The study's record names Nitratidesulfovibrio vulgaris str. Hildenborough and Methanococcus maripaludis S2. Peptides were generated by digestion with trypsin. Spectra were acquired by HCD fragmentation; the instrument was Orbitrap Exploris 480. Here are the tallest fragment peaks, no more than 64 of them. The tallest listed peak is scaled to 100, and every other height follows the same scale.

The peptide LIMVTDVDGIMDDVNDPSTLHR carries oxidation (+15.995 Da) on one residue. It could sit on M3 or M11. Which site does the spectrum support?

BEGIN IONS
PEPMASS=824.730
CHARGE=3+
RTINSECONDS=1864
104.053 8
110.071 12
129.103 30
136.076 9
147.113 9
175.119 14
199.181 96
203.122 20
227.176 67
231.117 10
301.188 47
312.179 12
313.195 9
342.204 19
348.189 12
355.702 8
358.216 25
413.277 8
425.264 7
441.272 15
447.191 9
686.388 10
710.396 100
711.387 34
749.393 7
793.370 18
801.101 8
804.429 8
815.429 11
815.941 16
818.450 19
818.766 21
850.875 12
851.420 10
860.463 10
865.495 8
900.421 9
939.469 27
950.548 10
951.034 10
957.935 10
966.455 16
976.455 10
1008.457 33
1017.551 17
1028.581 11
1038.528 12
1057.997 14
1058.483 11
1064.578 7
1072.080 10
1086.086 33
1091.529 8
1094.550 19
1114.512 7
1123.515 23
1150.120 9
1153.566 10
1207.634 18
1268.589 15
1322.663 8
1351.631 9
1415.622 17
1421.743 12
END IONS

With the modification at M11, the peptide reads LIMVTDVDGIM[Oxidation]DDVNDPSTLHR. The ion evidence from b3 at 358.216, y14²⁺ at 793.370 and y18²⁺ at 1008.457 matches a modified M11 and not a modification on M3.

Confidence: confident, 99%
Assignments: {"104.05": "imm(M)", "110.07": "imm(H)", "175.12": "y1", "199.18": "a2", "203.12": "internal-MV-CO", "227.18": "b2", "231.12": "internal-MV", "312.18": "y2", "355.70": "y6²⁺", "358.22": "b3", "425.26": "y3", "447.19": "internal-MVTD", "710.40": "y6", "793.37": "y14²⁺", "850.88": "y15²⁺", "900.42": "y16²⁺", "939.47": "y8", "957.94": "y17²⁺", "976.46": "y18-CH4SO²⁺", "1008.46": "y18²⁺", "1038.53": "y9", "1058.00": "y19²⁺", "1114.51": "y20-H2O²⁺", "1123.52": "y20²⁺", "1153.57": "y10", "1268.59": "y11", "1351.63": "y12-CH4SO", "1415.62": "y12"}